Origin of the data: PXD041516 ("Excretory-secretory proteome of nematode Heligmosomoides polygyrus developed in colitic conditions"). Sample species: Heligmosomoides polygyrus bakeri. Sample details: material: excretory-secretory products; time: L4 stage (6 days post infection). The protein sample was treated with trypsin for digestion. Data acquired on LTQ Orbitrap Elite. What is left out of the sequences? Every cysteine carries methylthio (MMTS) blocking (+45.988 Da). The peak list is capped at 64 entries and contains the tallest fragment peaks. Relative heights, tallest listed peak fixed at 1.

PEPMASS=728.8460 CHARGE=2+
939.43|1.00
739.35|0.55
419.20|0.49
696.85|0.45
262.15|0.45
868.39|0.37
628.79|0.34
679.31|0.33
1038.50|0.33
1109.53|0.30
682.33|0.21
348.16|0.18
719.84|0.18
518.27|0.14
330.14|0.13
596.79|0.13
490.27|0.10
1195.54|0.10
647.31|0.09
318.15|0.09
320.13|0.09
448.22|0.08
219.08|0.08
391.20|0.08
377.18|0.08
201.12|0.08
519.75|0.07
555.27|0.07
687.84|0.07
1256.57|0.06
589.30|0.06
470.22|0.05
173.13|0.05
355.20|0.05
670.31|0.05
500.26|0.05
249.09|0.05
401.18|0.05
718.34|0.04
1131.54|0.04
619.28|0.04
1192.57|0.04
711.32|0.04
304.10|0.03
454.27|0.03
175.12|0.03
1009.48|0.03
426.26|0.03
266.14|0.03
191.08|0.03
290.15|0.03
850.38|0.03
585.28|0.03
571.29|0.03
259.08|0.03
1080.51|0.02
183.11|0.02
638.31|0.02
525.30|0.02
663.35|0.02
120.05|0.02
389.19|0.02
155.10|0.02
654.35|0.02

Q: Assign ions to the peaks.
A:
mz,ion
175.12,y1
262.15,y2
377.18,y3
448.22,y4
585.28,y5
682.33,y6
739.35,y7
868.39,y8
939.43,y9
470.22,y9^2+
1038.50,y10
519.75,y10^2+
1109.53,y11
555.27,y11^2+
1256.57,y12
628.79,y12^2+
679.31,y13^2+
348.16,b3
419.20,b4
518.27,b5
589.30,b6
718.34,b7
1009.48,b10
1080.51,b11
1195.54,b12
850.38,y8-H2O
1192.57,y12-CH4SO
596.79,y12-CH4SO^2+
647.31,y13-CH4SO^2+
670.31,y13-H2O^2+
355.20,b4-CH4SO
401.18,b4-H2O
454.27,b5-CH4SO
500.26,b5-H2O
525.30,b6-CH4SO
571.29,b6-H2O
654.35,b7-CH4SO
1131.54,b12-CH4SO
173.13,a2
391.20,a4
490.27,a5
696.85,p-CH4SO^2+
719.84,p-H2O^2+
219.08,int(M[Oxidation]A)
249.09,int(TM[Oxidation])
318.15,int(M[Oxidation]AV)
320.13,int(TM[Oxidation]A)
389.19,int(M[Oxidation]AVA)

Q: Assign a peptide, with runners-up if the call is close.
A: VTM[Oxidation]AVAEGPHADSR (high, 99%)

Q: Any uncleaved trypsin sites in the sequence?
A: Zero missed sites.

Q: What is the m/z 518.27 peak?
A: The ion observed at m/z 518.27 is b5. It represents the first 5 residues (VTMAV), charge 1+.